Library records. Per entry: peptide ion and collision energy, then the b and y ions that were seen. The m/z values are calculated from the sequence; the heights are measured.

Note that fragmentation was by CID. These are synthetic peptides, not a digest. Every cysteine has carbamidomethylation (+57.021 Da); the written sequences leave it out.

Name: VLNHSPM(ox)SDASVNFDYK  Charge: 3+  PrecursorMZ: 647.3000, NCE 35
1630.717 1 "b15"
1515.690 1 "b14"
1476.631 2 "y13"
1389.599 3 "y12"
1368.621 1 "b13"
1292.546 1 "y11"
1254.578 21 "b12"
1155.510 41 "b11"
1145.511 77 "y10"
1068.478 84 "b10"
1058.479 61 "y9"
997.441 88 "b9"
943.452 355 "y8"
920.912 48 "y16^2"
897.394 50 "b16^2"
882.414 39 "b8"
872.415 1000 "y7"
864.370 241 "y15^2"
815.862 228 "b15^2"
807.349 246 "y14^2"
795.382 88 "b7"
785.383 631 "y6"
758.348 93 "b14^2"
738.819 11 "y13^2"
695.303 62 "y12^2"
686.314 958 "y5"
684.814 121 "b13^2"
627.793 170 "b12^2"
578.259 407 "b11^2"
573.259 118 "y10^2"
572.271 188 "y4"
551.294 102 "b5"
534.743 762 "b10^2"
529.743 20 "y9^2"
499.224 456 "b9^2"
472.230 76 "y8^2"
464.262 47 "b4"
441.711 65 "b8^2"
436.711 77 "y7^2"
425.203 98 "y3"
398.195 86 "b7^2"
393.195 54 "y6^2"
343.661 16 "y5^2"
327.203 12 "b3"
324.677 5 "b6^2"
310.176 231 "y2"
276.150 4 "b5^2"
213.160 28 "b2"
213.105 28 "y3^2"

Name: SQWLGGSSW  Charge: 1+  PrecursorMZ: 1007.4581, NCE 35
920.426 7 "y8"
803.368 589 "b8"
792.367 1000 "y7"
716.336 431 "b7"
629.304 231 "b6"
606.288 576 "y6"
572.283 185 "b5"
515.261 324 "b4"
493.204 160 "y5"
436.183 17 "y4"
402.177 262 "b3"
379.161 9 "y3"
292.129 10 "y2"

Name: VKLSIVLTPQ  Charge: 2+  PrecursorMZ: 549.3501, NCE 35
998.624 7 "y9"
951.624 31 "b9"
870.529 130 "y8"
854.571 1000 "b8"
757.445 19 "y7"
753.523 877 "b7"
670.413 35 "y6"
640.439 414 "b6"
557.329 75 "y5"
541.371 481 "b5"
499.816 5 "y9^2"
476.315 11 "b9^2"
458.261 186 "y4"
428.287 34 "b4"
427.789 6 "b8^2"
377.265 1 "b7^2"
345.177 688 "y3"
341.255 19 "b3"
271.189 2 "b5^2"
244.129 875 "y2"
228.171 62 "b2"